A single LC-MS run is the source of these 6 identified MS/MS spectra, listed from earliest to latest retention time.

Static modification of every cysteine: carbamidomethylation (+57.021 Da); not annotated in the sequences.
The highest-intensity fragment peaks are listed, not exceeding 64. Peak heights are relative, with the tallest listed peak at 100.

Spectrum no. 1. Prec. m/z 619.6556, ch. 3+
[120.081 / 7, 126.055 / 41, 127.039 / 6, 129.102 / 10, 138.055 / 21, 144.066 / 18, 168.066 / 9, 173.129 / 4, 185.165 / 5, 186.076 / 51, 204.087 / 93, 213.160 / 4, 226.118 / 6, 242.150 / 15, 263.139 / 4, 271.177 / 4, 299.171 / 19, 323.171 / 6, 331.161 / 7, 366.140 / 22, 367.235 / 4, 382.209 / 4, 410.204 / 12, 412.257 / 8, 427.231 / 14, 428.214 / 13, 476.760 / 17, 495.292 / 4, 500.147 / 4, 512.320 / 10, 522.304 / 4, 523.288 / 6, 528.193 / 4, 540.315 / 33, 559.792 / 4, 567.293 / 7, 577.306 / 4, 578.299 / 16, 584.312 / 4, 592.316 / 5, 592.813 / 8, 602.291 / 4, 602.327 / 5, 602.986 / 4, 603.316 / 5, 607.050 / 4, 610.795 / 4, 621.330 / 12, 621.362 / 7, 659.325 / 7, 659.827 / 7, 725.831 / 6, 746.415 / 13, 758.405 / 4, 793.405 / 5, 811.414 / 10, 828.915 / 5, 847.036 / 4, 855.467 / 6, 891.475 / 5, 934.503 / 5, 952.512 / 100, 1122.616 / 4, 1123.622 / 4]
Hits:
* LQQGIPPS[+365.1322]GPAGELK [highly likely, 90%]
Calculated monoisotopic mass: 1855.9415 Da | Explained intensity: 64% | Neutral mass: 1855.945 Da
Annotation:
[120.081 / 7 ?, 126.055 / 41 ?, 127.039 / 6 ?, 129.102 / 10 y1-H2O, 138.055 / 21 HexNAc fragment, 144.066 / 18 HexNAc fragment, 168.066 / 9 HexNAc-2H2O, 173.129 / 4 ?, 185.165 / 5 ?, 186.076 / 51 HexNAc-H2O, 204.087 / 93 HexNAc, 213.160 / 4 ?, 226.118 / 6 internal-GPA, 242.150 / 15 b2, 263.139 / 4 ?, 271.177 / 4 ?, 299.171 / 19 internal-QGI, 323.171 / 6 ?, 331.161 / 7 ?, 366.140 / 22 HexHexNAc, 367.235 / 4 ?, 382.209 / 4 ?, 410.204 / 12 b4-NH3, 412.257 / 8 ?, 427.231 / 14 b4, 428.214 / 13 ?, 476.760 / 17 y10++, 495.292 / 4 ?, 500.147 / 4 ?, 512.320 / 10 a5, 522.304 / 4 b5-H2O, 523.288 / 6 b5-NH3, 528.193 / 4 ?, 540.315 / 33 b5, 559.792 / 4 ?, 567.293 / 7 ?, 577.306 / 4 ?, 578.299 / 16 ?, 584.312 / 4 ?, 592.316 / 5 ?, 592.813 / 8 ?, 602.291 / 4 ?, 602.327 / 5 ?, 602.986 / 4 ?, 603.316 / 5 ?, 607.050 / 4 ?, 610.795 / 4 ?, 621.330 / 12 ?, 621.362 / 7 ?, 659.325 / 7 ?, 659.827 / 7 ?, 725.831 / 6 ?, 746.415 / 13 Y0++, 758.405 / 4 y8, 793.405 / 5 ?, 811.414 / 10 ?, 828.915 / 5 ?, 847.036 / 4 ?, 855.467 / 6 ?, 891.475 / 5 ?, 934.503 / 5 y10-H2O, 952.512 / 100 y10, 1122.616 / 4 y12, 1123.622 / 4 y12 isotope]

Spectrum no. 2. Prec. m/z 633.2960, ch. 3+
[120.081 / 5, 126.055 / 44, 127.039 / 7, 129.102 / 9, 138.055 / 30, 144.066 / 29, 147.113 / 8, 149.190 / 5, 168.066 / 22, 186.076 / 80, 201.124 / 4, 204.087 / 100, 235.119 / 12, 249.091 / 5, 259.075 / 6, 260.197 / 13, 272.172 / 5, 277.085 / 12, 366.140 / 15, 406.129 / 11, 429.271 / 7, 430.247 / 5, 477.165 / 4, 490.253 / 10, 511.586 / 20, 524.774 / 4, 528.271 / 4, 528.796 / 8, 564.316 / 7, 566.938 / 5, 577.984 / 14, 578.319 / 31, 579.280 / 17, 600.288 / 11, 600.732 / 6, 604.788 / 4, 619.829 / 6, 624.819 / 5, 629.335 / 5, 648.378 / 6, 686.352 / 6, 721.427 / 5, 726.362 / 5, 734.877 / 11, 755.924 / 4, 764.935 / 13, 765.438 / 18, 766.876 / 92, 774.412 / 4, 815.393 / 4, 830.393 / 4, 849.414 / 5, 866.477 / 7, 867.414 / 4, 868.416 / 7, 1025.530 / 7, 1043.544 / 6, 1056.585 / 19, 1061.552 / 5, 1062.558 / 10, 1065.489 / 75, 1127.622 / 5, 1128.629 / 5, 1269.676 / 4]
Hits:
* M[+15.9949]EEAPTHLNSFLK and O-linked sugar of composition HexNAc1Hex1 (+365.132 Da), position not fixed by the fragments [highly likely, 90%]
Neutral mass: 1896.866 Da
Annotation:
[120.081 / 5 imm(F), 126.055 / 44 ?, 127.039 / 7 ?, 129.102 / 9 y1-H2O, 138.055 / 30 HexNAc fragment, 144.066 / 29 HexNAc fragment, 147.113 / 8 y1, 149.190 / 5 ?, 168.066 / 22 HexNAc-2H2O, 186.076 / 80 HexNAc-H2O, 201.124 / 4 ?, 204.087 / 100 HexNAc, 235.119 / 12 ?, 249.091 / 5 a2, 259.075 / 6 b2-H2O, 260.197 / 13 y2, 272.172 / 5 ?, 277.085 / 12 b2, 366.140 / 15 HexHexNAc, 406.129 / 11 b3, 429.271 / 7 ?, 430.247 / 5 ?, 477.165 / 4 b4, 490.253 / 10 ?, 511.586 / 20 Y0+++, 524.774 / 4 ?, 528.271 / 4 ?, 528.796 / 8 y9++, 564.316 / 7 y10++, 566.938 / 5 ?, 577.984 / 14 ?, 578.319 / 31 ?, 579.280 / 17 Y1+++, 600.288 / 11 ?, 600.732 / 6 ?, 604.788 / 4 ?, 619.829 / 6 y11-H2O++, 624.819 / 5 ?, 629.335 / 5 ?, 648.378 / 6 ?, 686.352 / 6 ?, 721.427 / 5 y6, 726.362 / 5 ?, 734.877 / 11 ?, 755.924 / 4 ?, 764.935 / 13 ?, 765.438 / 18 ?, 766.876 / 92 Y0++, 774.412 / 4 ?, 815.393 / 4 ?, 830.393 / 4 ?, 849.414 / 5 ?, 866.477 / 7 ?, 867.414 / 4 ?, 868.416 / 7 Y1++, 1025.530 / 7 ?, 1043.544 / 6 ?, 1056.585 / 19 y9, 1061.552 / 5 ?, 1062.558 / 10 ?, 1065.489 / 75 ?, 1127.622 / 5 y10, 1128.629 / 5 y10 isotope, 1269.676 / 4 ?]

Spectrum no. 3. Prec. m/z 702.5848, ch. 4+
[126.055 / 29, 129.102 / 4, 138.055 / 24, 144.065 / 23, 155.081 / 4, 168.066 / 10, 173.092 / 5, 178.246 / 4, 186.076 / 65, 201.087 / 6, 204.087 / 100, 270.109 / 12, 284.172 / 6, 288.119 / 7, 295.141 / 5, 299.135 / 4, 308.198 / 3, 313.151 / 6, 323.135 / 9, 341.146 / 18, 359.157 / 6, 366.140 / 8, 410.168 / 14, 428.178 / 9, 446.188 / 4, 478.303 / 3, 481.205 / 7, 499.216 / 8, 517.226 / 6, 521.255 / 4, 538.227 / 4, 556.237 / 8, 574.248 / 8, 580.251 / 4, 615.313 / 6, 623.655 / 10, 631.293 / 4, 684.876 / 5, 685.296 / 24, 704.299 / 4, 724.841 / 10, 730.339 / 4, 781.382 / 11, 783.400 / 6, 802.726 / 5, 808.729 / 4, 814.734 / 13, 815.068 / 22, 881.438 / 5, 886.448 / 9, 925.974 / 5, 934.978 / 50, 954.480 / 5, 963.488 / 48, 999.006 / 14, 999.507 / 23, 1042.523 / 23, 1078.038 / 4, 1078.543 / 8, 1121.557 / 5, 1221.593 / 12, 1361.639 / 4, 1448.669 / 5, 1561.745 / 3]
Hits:
* EASASAGPPILSGTCLTVDGHHHK with O-linked sugar of composition HexNAc1Hex1 (+365.132 Da); the site is not settled [highly likely, 90%]
Neutral mass: 2806.310 Da
Annotation:
[126.055 / 29 ?, 129.102 / 4 y1-H2O, 138.055 / 24 HexNAc fragment, 144.065 / 23 HexNAc fragment, 155.081 / 4 internal-GP, 168.066 / 10 HexNAc-2H2O, 173.092 / 5 a2, 178.246 / 4 ?, 186.076 / 65 HexNAc-H2O, 201.087 / 6 b2, 204.087 / 100 HexNAc, 270.109 / 12 b3-H2O, 284.172 / 6 y2, 288.119 / 7 b3, 295.141 / 5 ?, 299.135 / 4 ?, 308.198 / 3 internal-PPI, 313.151 / 6 internal-SAGP, 323.135 / 9 ?, 341.146 / 18 b4-H2O, 359.157 / 6 b4, 366.140 / 8 HexHexNAc, 410.168 / 14 ?, 428.178 / 9 b5-H2O, 446.188 / 4 b5, 478.303 / 3 ?, 481.205 / 7 ?, 499.216 / 8 b6-H2O, 517.226 / 6 b6, 521.255 / 4 y14+++, 538.227 / 4 ?, 556.237 / 8 b7-H2O, 574.248 / 8 b7, 580.251 / 4 ?, 615.313 / 6 y5, 623.655 / 10 y17+++, 631.293 / 4 ?, 684.876 / 5 ?, 685.296 / 24 ?, 704.299 / 4 ?, 724.841 / 10 y13++, 730.339 / 4 y6, 781.382 / 11 y14++, 783.400 / 6 ?, 802.726 / 5 ?, 808.729 / 4 ?, 814.734 / 13 Y0+++, 815.068 / 22 Y0+++ isotope, 881.438 / 5 b10, 886.448 / 9 y16++, 925.974 / 5 y17-H2O++, 934.978 / 50 y17++, 954.480 / 5 y18-H2O++, 963.488 / 48 y18++, 999.006 / 14 y19++, 999.507 / 23 y19++ isotope, 1042.523 / 23 y20++, 1078.038 / 4 y21++, 1078.543 / 8 y21++ isotope, 1121.557 / 5 y22++, 1221.593 / 12 ?, 1361.639 / 4 y12, 1448.669 / 5 y13, 1561.745 / 3 y14]

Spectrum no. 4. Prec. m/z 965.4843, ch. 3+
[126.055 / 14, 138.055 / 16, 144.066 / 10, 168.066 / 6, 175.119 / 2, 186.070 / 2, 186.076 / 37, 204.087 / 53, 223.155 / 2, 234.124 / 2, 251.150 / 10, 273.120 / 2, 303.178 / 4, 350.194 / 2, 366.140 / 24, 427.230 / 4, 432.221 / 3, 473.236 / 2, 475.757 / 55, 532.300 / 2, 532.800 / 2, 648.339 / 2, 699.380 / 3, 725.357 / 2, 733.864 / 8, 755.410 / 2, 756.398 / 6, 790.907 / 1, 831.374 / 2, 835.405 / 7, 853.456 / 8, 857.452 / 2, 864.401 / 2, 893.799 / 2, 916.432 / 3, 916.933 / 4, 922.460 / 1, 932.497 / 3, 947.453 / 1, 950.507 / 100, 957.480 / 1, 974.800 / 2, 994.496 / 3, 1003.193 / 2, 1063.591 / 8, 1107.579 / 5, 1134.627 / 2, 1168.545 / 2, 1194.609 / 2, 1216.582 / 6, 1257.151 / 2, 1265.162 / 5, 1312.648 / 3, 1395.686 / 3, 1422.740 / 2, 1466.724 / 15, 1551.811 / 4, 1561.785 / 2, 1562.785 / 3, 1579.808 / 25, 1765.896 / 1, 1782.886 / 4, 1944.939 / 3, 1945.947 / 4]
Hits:
* LHPTATASSQLSSNALPPGPGLEQR + O-linked sugar of composition HexNAc1Hex1 (+365.132 Da) (site open) [highly likely, 90%]
Neutral mass: 2893.431 Da
Annotation:
[126.055 / 14 ?, 138.055 / 16 HexNAc fragment, 144.066 / 10 HexNAc fragment, 168.066 / 6 HexNAc-2H2O, 175.119 / 2 y1, 186.070 / 2 ?, 186.076 / 37 HexNAc-H2O, 204.087 / 53 HexNAc, 223.155 / 2 a2, 234.124 / 2 ?, 251.150 / 10 b2, 273.120 / 2 internal-SNA, 303.178 / 4 y2, 350.194 / 2 y6++, 366.140 / 24 HexHexNAc, 427.230 / 4 y8++, 432.221 / 3 y3, 473.236 / 2 ?, 475.757 / 55 y9++, 532.300 / 2 y10++, 532.800 / 2 ?, 648.339 / 2 ?, 699.380 / 3 y6, 725.357 / 2 b15-NH3++, 733.864 / 8 b15++, 755.410 / 2 ?, 756.398 / 6 y7, 790.907 / 1 ?, 831.374 / 2 ?, 835.405 / 7 ?, 853.456 / 8 y8, 857.452 / 2 ?, 864.401 / 2 ?, 893.799 / 2 ?, 916.432 / 3 ?, 916.933 / 4 ?, 922.460 / 1 ?, 932.497 / 3 y9-H2O, 947.453 / 1 ?, 950.507 / 100 y9, 957.480 / 1 ?, 974.800 / 2 ?, 994.496 / 3 b10, 1003.193 / 2 ?, 1063.591 / 8 y10, 1107.579 / 5 b11, 1134.627 / 2 y11, 1168.545 / 2 ?, 1194.609 / 2 b12, 1216.582 / 6 ?, 1257.151 / 2 ?, 1265.162 / 5 Y0++, 1312.648 / 3 ?, 1395.686 / 3 b14, 1422.740 / 2 y14, 1466.724 / 15 b15, 1551.811 / 4 a16, 1561.785 / 2 b16-H2O, 1562.785 / 3 b16-NH3, 1579.808 / 25 b16, 1765.896 / 1 ?, 1782.886 / 4 ?, 1944.939 / 3 ?, 1945.947 / 4 ?]

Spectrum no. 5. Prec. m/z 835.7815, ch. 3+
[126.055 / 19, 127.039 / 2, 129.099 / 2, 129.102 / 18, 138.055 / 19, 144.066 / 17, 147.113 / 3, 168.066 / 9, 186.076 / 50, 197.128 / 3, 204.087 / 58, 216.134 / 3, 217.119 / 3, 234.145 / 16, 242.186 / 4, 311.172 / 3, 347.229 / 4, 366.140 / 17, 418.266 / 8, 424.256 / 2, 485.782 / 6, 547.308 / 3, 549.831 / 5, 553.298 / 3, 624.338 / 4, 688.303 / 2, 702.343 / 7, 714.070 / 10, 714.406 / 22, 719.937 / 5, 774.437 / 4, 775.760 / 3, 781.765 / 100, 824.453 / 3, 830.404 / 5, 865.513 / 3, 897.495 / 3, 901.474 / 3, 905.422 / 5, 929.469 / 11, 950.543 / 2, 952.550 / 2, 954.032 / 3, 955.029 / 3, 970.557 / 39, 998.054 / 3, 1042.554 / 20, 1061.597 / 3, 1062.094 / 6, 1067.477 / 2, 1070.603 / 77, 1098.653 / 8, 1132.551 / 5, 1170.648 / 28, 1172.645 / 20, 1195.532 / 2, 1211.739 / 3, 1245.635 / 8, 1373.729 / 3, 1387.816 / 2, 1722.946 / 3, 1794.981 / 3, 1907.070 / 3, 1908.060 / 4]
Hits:
* IERSTDQVIKPVNLEALSK and O-linked sugar of composition HexNAc1Hex1 (+365.132 Da), position not fixed by the fragments [highly likely, 90%]
Neutral mass: 2504.323 Da
Annotation:
[126.055 / 19 ?, 127.039 / 2 ?, 129.099 / 2 ?, 129.102 / 18 y1-H2O, 138.055 / 19 HexNAc fragment, 144.066 / 17 HexNAc fragment, 147.113 / 3 y1, 168.066 / 9 HexNAc-2H2O, 186.076 / 50 HexNAc-H2O, 197.128 / 3 internal-PV, 204.087 / 58 HexNAc, 216.134 / 3 y2-H2O, 217.119 / 3 y2-NH3, 234.145 / 16 y2, 242.186 / 4 internal-IK, 311.172 / 3 internal-PVN, 347.229 / 4 y3, 366.140 / 17 HexHexNAc, 418.266 / 8 y4, 424.256 / 2 internal-PVNL, 485.782 / 6 y9++, 547.308 / 3 y5, 549.831 / 5 y10++, 553.298 / 3 internal-PVNLE, 624.338 / 4 internal-PVNLEA, 688.303 / 2 ?, 702.343 / 7 b6, 714.070 / 10 Y0+++, 714.406 / 22 Y0+++ isotope, 719.937 / 5 y13++, 774.437 / 4 y7, 775.760 / 3 ?, 781.765 / 100 Y1+++, 824.453 / 3 ?, 830.404 / 5 b7, 865.513 / 3 ?, 897.495 / 3 b16++, 901.474 / 3 a8, 905.422 / 5 ?, 929.469 / 11 b8, 950.543 / 2 ?, 952.550 / 2 y9-H2O, 954.032 / 3 b17++, 955.029 / 3 ?, 970.557 / 39 y9, 998.054 / 3 ?, 1042.554 / 20 b9, 1061.597 / 3 ?, 1062.094 / 6 ?, 1067.477 / 2 ?, 1070.603 / 77 Y0++, 1098.653 / 8 y10, 1132.551 / 5 ?, 1170.648 / 28 b10, 1172.645 / 20 ?, 1195.532 / 2 ?, 1211.739 / 3 y11, 1245.635 / 8 ?, 1373.729 / 3 ?, 1387.816 / 2 ?, 1722.946 / 3 b15, 1794.981 / 3 ?, 1907.070 / 3 b17, 1908.060 / 4 b17 isotope]

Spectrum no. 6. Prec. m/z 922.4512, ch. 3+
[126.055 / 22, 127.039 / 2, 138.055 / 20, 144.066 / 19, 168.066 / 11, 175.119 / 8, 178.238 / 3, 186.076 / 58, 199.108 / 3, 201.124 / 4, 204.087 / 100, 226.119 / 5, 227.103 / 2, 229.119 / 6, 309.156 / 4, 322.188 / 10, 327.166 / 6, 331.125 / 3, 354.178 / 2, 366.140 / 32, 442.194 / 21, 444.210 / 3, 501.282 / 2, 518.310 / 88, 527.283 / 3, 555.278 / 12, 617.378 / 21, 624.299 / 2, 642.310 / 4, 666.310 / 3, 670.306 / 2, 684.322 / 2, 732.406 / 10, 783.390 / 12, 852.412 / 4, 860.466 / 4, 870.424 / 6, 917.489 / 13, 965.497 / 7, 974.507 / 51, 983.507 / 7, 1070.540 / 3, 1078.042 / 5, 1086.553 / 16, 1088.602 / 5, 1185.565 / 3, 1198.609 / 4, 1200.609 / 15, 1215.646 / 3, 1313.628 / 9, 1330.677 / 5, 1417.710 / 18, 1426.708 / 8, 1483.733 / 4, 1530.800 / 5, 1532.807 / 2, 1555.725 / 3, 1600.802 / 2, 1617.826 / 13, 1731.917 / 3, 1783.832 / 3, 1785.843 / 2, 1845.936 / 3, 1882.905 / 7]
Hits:
* VEPTQDISISDQLGGQDVPVFR, carrying O-linked sugar of composition HexNAc1Hex1 (+365.132 Da) at an undetermined site [highly likely, 90%]
Neutral mass: 2764.332 Da
Annotation:
[126.055 / 22 ?, 127.039 / 2 ?, 138.055 / 20 HexNAc fragment, 144.066 / 19 HexNAc fragment, 168.066 / 11 HexNAc-2H2O, 175.119 / 8 y1, 178.238 / 3 ?, 186.076 / 58 HexNAc-H2O, 199.108 / 3 internal-PT, 201.124 / 4 a2, 204.087 / 100 HexNAc, 226.119 / 5 ?, 227.103 / 2 internal-EP, 229.119 / 6 b2, 309.156 / 4 internal-PTQ-H2O, 322.188 / 10 y2, 327.166 / 6 internal-PTQ, 331.125 / 3 internal-SDQ, 354.178 / 2 ?, 366.140 / 32 HexHexNAc, 442.194 / 21 internal-PTQD, 444.210 / 3 internal-QDIS, 501.282 / 2 y4-NH3, 518.310 / 88 y4, 527.283 / 3 a5, 555.278 / 12 b5, 617.378 / 21 y5, 624.299 / 2 ?, 642.310 / 4 a6, 666.310 / 3 ?, 670.306 / 2 b6, 684.322 / 2 ?, 732.406 / 10 y6, 783.390 / 12 b7, 852.412 / 4 b8-H2O, 860.466 / 4 y7, 870.424 / 6 b8, 917.489 / 13 y8, 965.497 / 7 b9-H2O, 974.507 / 51 y9, 983.507 / 7 b9, 1070.540 / 3 b10, 1078.042 / 5 y20-NH3++, 1086.553 / 16 y20++, 1088.602 / 5 ?, 1185.565 / 3 b11, 1198.609 / 4 ?, 1200.609 / 15 Y0++, 1215.646 / 3 y11, 1313.628 / 9 b12, 1330.677 / 5 y12, 1417.710 / 18 y13, 1426.708 / 8 b13, 1483.733 / 4 b14, 1530.800 / 5 y14, 1532.807 / 2 ?, 1555.725 / 3 ?, 1600.802 / 2 y15-NH3, 1617.826 / 13 y15, 1731.917 / 3 ?, 1783.832 / 3 b17, 1785.843 / 2 ?, 1845.936 / 3 y17, 1882.905 / 7 b18]

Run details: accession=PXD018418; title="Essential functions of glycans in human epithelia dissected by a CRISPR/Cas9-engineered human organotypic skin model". Source species: Homo sapiens. Recorded for this sample: run type: fraction series; strain: N/TERT-1 keratinocytes; material: cells; medium: Keratinocyte Serum-free Medium; extract: Jacalin LWAC O-GalNAc glycopeptide enrichment after neuraminidase; fraction: high pH fraction 3. Digestion of the proteins employed trypsin. The experiment used Orbitrap Fusion Lumos as its mass spectrometer.